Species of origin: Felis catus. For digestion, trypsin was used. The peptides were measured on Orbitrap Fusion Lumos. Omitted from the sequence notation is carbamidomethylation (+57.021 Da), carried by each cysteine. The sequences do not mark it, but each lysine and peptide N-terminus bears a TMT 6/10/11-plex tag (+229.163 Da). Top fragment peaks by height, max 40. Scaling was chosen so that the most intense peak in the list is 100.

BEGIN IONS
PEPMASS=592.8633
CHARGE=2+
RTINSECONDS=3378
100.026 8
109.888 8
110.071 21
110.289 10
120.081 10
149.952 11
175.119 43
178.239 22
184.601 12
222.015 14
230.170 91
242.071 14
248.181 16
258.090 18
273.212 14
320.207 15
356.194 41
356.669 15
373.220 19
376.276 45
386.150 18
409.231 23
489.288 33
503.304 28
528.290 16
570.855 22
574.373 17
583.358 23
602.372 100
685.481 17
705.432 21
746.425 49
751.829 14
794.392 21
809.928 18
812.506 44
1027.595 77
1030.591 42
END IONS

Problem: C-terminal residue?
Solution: Residue: arginine (R).

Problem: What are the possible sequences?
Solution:
#1 SATLPLPTR [high]

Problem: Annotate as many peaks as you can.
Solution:
175.12 → y1
230.17 → tag ion
356.19 → y3-NH3
373.22 → y3
489.29 → b3
574.37 → a4
583.36 → y5
602.37 → b4
812.51 → b6

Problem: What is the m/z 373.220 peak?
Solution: That's y3 at m/z 373.220, in other words the last 3 residues (PTR), charge 1+.

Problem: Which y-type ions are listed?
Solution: y1, y3 and y5.

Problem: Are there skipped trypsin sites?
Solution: Missed sites: 0.